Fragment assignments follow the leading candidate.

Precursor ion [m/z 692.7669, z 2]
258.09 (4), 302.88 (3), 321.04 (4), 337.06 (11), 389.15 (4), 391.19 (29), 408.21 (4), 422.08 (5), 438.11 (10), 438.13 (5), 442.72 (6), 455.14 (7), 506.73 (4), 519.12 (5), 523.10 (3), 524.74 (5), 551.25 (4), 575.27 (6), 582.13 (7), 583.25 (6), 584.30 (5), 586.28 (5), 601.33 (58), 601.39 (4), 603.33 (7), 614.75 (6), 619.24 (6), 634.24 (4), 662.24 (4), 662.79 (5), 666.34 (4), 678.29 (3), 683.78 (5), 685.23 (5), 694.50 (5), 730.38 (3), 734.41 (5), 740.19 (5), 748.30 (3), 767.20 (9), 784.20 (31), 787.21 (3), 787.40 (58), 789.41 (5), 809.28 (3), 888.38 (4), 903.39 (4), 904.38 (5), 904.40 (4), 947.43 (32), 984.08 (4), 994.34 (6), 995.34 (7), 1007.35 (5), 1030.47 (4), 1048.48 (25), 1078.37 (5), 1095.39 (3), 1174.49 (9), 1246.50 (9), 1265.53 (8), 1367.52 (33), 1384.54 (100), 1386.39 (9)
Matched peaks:
391.19  y3 +TDR
601.33  y5 +PI
730.38  y6 +E
787.40  y7 +G
947.43  y8 +C(cam)
1048.48  y9 +T
524.74  y9 2+
337.06  b2 +C(cys)N
438.11  b3 +T
784.20  b6 +C(cam)GE
994.34  b8 +PI
1095.39  b9 +T
584.30  y5-NH3
1030.47  y9-H2O
1078.37  b9-NH3
683.78  precursor-H2O 2+
1384.54  precursor
995.34  b8 isotope
Top candidate: C(cys)NTC(cam)GEPITDR
Confidence: very likely, 85%
Alternatives: another sequence or form, long shot, 15%
Calculated mass: 1383.5217 Da
Precursor error: -1.8 ppm
Intensity explained: 60%
Bond coverage: 7 of 10
Protein: Zyxin (ZYX, Q15942)
Neutral mass: 1383.519 Da

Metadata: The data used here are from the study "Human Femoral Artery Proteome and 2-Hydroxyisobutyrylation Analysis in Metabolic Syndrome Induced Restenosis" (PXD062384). Organism of origin: Homo sapiens. Peptides were generated by digestion with trypsin. Spectra were acquired on timsTOF Pro. Where isotope peaks gave a fragment's charge, it was converted to its singly charged m/z.